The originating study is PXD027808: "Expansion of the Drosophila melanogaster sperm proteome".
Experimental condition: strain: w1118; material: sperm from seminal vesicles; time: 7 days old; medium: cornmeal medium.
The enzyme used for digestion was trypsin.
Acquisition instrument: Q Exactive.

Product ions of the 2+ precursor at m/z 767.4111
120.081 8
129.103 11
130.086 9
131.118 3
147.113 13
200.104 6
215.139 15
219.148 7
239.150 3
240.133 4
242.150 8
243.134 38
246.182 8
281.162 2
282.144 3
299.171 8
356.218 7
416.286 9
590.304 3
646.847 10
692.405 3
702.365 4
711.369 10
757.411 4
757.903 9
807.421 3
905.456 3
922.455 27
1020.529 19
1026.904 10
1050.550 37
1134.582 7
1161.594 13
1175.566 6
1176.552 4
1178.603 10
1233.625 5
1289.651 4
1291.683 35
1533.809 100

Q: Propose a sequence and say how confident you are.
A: IELQKDDFEGLVK
Reliability: 99%
Lower-ranked matches: nothing close

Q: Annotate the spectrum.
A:
imm F	120.081
y(1)-H2O	129.103
y(1)-NH3	130.086
y(1)	147.113
a(2)	215.139
int. LQ	242.150
b(2)	243.134
y(2)	246.182
b(3)	356.218
y(4)	416.286
y(6)	692.405
y(12)-NH3 2+	702.365
y(7)	807.421
y(8)	922.455
y(9)	1050.550
y(10)-NH3	1161.594
b(10)	1175.566
y(10)	1178.603
y(11)	1291.683
precursor	1533.809

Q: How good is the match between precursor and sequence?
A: Calc. m/z 767.4116, error -0.6 ppm.